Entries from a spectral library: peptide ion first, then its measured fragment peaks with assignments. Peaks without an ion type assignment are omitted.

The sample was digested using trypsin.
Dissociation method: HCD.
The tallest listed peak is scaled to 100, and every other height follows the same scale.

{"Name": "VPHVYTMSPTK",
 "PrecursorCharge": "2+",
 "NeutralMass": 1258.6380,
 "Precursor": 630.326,
 "peak_list": [[1063.5210, 18, "y9"], [926.4644, 42, "y8"], [827.4000, 53, "y7"], [598.2961, 13, "int. PHVYT"], [580.7916, 48, "y10++"], [532.2659, 100, "y9++"], [433.2508, 7, "b4"], [345.2139, 26, "y3"], [334.1878, 20, "b3"], [237.1345, 21, "int. HV"], [235.1189, 24, "int. PH"], [209.1389, 21, "int. HV-CO"], [197.1276, 13, "b2"], [185.0918, 6, "int. SP"], [169.1328, 11, "a2"], [147.1121, 18, "y1"], [136.0751, 23, "Y immonium"], [130.0858, 6, "y1-NH3"], [129.1016, 18, "y1-H2O"], [110.0707, 18, "H immonium"]]}
Estimated confidence: 0.99

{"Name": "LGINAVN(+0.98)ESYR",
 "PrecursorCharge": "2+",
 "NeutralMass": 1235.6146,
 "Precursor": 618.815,
 "peak_list": [[1123.5370, 19, "y10"], [953.4280, 100, "y8"], [839.4058, 23, "y7"], [768.3623, 55, "y6"], [669.2841, 46, "y5"], [609.8063, 21, "p-H2O++"], [554.2597, 33, "y4"], [143.1161, 13, "a2"], [136.0750, 14, "Y immonium"], [86.0955, 36, "L/I immonium"]]}
Estimated confidence: 0.99

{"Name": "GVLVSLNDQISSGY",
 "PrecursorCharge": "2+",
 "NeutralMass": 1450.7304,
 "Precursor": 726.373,
 "peak_list": [[471.2176, 17, "int. LNDQ"], [413.1666, 34, "y4"], [369.2515, 18, "b4"], [358.1372, 19, "int. NDQ"], [270.1810, 85, "b3"], [239.1022, 100, "y2"], [182.0807, 82, "y1"], [157.0958, 16, "b2"], [136.0753, 67, "Y immonium"], [129.1017, 23, "a2"]]}
Estimated confidence: 0.99